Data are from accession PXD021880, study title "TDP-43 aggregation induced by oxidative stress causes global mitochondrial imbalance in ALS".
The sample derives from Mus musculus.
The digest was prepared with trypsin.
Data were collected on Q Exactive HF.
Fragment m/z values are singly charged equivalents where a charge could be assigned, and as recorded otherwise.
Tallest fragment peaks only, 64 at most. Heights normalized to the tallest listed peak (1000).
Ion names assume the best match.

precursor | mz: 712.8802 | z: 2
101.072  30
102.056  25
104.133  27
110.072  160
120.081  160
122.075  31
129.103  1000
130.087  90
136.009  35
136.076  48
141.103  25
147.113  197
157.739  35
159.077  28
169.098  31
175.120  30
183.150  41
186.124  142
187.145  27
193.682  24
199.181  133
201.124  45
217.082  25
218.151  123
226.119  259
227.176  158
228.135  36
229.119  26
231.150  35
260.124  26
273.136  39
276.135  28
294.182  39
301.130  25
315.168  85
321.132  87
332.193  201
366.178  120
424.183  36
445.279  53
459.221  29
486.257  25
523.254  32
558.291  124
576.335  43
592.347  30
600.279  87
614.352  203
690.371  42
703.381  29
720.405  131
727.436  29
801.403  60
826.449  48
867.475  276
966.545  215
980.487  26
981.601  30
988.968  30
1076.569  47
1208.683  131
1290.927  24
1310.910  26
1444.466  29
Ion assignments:
147.11,y1 +K
218.15,y2 +A
332.19,y3 +N
445.28,y4 +L
592.35,y5 +F
720.41,y6 +Q
867.48,y7 +F
966.55,y8 +V
576.34,y9^2 +K(cam)
1208.68,y10 +G
217.08,b2 +TD
459.22,b4 +GK(cam)
558.29,b5 +V
980.49,b8 +FQF
129.10,y1-18
130.09,y1-17
201.12,y2-17
315.17,y3-17
703.38,y6-17
101.07,imm. Q
120.08,imm. F
First choice: TDGK(cam)VFQFLNAK [80%] or (cam)-TDGKVFQFLNAK [10%]
The peaks do not settle the modification site.
Organism: Mus musculus; Observed mass: 1423.746 Da